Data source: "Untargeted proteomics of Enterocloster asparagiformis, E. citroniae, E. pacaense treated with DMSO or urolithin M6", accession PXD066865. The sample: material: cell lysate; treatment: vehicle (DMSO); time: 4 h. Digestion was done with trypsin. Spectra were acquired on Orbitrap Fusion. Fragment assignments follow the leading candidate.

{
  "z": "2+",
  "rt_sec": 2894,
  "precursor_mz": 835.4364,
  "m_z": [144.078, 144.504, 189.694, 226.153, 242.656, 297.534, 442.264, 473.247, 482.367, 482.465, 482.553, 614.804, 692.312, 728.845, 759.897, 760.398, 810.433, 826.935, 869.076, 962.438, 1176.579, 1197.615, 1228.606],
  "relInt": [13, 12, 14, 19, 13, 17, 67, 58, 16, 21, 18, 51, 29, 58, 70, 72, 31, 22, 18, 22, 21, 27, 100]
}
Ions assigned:
b4	442.264
y4	473.247
y11 2+	614.804
y7	810.433
precursor-NH3 2+	826.935
b11	1197.615
y11	1228.606
Candidates:
1. KVVDPASYHTVPSNR (confidence 60%)